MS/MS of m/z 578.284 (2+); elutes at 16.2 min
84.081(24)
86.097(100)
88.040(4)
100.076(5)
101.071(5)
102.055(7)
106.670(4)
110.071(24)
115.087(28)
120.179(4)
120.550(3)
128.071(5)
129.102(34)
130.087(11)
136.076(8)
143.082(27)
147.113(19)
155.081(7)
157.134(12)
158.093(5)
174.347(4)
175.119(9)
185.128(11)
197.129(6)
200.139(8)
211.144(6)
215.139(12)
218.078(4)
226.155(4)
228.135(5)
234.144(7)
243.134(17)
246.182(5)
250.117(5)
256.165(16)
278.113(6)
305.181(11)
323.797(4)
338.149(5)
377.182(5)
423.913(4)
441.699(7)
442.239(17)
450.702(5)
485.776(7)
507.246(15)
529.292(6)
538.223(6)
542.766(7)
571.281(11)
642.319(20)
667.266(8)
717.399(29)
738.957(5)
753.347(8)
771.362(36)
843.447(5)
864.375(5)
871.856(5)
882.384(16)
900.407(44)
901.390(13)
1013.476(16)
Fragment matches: y(1) +K = 147.113, y(2) +S = 234.144, y(3) +A = 305.181, y(4) +H = 442.239, y(5) +E = 571.281, y(6) +A = 642.319, y(7) +E = 771.362, y(8) +E = 900.407, y(8)^2+ = 450.702, y(9) +L = 1013.476, y(9)^2+ = 507.246, y(10)^2+ +A = 542.766, b(2) +AA = 143.082, b(3) +L = 256.165, y(1)-18 = 129.102, y(1)-17 = 130.087, y(7)-18 = 753.347, y(7)-18^2+ = 377.182, y(8)-18 = 882.384, y(8)-18^2+ = 441.699, a(2) = 115.087, int(AL-28) = 157.134, int(AL) = 185.128, int(LE-28) = 215.139, int(LE) = 243.134, immonium K-17 = 84.081, immonium L/I = 86.097, immonium E = 102.055, immonium H = 110.071
First choice: AALEEAEHASK, high, 90%
Chemical formula: C48H78N14O19
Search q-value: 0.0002
Protein match: Rubredoxin (ANACAC_02981, B0MHL9)
Neutral mass: 1154.553 Da
Order not shown by the fragments: none

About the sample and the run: Species listed for the study: Anaerostipes caccae and Pseudoramibacter alactolyticus. The sample: material: cells; time: mid-exponential phase. The proteins underwent trypsin digestion. Measured on Q Exactive (HCD).